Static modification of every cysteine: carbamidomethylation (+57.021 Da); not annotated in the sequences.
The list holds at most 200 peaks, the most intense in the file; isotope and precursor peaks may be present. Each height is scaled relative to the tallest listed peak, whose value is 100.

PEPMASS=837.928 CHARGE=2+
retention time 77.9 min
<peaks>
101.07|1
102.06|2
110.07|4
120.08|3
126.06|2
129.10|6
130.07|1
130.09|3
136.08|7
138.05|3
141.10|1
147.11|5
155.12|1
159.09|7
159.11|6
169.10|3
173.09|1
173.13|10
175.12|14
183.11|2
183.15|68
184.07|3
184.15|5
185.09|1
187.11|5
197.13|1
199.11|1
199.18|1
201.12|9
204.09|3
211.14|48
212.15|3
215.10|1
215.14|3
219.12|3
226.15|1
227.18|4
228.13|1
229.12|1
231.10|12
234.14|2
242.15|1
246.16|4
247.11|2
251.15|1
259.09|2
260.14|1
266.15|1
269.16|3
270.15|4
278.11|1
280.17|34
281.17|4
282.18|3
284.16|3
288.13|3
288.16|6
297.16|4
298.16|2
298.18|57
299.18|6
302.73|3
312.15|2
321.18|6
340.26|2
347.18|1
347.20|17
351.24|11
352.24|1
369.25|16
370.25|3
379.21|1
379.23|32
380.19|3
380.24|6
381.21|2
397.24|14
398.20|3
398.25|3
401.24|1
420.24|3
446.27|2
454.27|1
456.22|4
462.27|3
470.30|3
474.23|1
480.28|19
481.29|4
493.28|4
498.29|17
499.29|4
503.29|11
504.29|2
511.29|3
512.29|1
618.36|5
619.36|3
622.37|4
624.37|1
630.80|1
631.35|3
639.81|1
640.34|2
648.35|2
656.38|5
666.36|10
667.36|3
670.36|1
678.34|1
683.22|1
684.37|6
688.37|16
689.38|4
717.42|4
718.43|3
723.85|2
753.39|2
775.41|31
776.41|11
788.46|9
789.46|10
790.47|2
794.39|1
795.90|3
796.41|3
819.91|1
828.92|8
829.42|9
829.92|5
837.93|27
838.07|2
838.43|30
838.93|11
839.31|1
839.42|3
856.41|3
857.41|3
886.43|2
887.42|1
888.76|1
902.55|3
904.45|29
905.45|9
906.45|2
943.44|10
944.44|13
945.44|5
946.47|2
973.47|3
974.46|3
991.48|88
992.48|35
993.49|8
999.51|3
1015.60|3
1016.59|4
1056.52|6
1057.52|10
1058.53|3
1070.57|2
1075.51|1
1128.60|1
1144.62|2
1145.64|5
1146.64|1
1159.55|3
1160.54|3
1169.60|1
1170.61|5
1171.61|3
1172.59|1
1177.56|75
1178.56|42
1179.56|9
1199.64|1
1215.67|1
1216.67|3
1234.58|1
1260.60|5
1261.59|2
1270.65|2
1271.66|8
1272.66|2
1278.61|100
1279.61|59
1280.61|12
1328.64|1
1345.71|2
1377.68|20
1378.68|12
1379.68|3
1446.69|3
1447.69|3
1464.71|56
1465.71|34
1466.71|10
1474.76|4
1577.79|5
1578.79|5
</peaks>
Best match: PLSVTWSESGQGVTAR
Confidence in the match: almost certain, 99%
PTMs: none | Molecular formula: C72H115N21O25 | Monoisotopic mass: 1673.8373 Da | Protein: Immunoglobulin heavy constant alpha 1 (IGHA1, P01876) | Location: 36-51
Peak annotations:
175.12	y1
246.16	y2
347.20	y3
446.27	y4
503.29	y5
631.35	y6
688.37	y7
775.41	y8
904.45	y9
991.48	y10
1177.56	y11
1278.61	y12
639.81	y12²⁺
1377.68	y13
1464.71	y14
1577.79	y15
211.14	b2
298.18	b3
397.24	b4
498.29	b5
684.37	b6
670.36	y7-H2O
886.43	y9-H2O
887.42	y9-NH3
973.47	y10-H2O
974.46	y10-NH3
1159.55	y11-H2O
1260.60	y12-H2O
630.80	y12-H2O²⁺
1446.69	y14-H2O
723.85	y14-H2O²⁺
280.17	b3-H2O
379.23	b4-H2O
480.28	b5-H2O
666.36	b6-H2O
753.39	b7-H2O
183.15	a2
369.25	a4
470.30	a5
656.38	a6
828.92	parent-H2O²⁺
837.93	parent²⁺
159.11	int SV-CO
169.10	int SV-H2O
173.09	int TA
173.13	int LS-CO
183.11	int LS-H2O
187.11	int SV
201.12	int LS
260.14	int TW-CO
270.15	int SVT-H2O
288.13	int TW
288.16	int SVT
401.24	int LSVT
474.23	int SVTW
101.07	Imm-Q
102.06	Imm-E
159.09	Imm-W
184.15	a2 iso1
212.15	b2 iso1
281.17	b3-H2O iso1
299.18	b3 iso1
370.25	a4 iso1
380.24	b4-H2O iso1
398.25	b4 iso1
481.29	b5-H2O iso1
499.29	b5 iso1
504.29	y5 iso1
667.36	b6-H2O iso1
689.38	y7 iso1
776.41	y8 iso1
829.42	parent-H2O²⁺ iso1
829.92	parent-H2O²⁺ iso2
838.43	parent²⁺ iso1
838.93	parent²⁺ iso2
905.45	y9 iso1
906.45	y9 iso2
992.48	y10 iso1
993.49	y10 iso2
1160.54	y11-H2O iso1
1178.56	y11 iso1
1179.56	y11 iso2
1261.59	y12-H2O iso1
1279.61	y12 iso1
1280.61	y12 iso2
1378.68	y13 iso1
1379.68	y13 iso2
1447.69	y14-H2O iso1
1465.71	y14 iso1
1466.71	y14 iso2
1578.79	y15 iso1

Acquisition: Taxonomy: Homo sapiens. Recorded for this sample: material: saliva; clinical group: healthy; fraction: 5. Method used for fragmentation: HCD.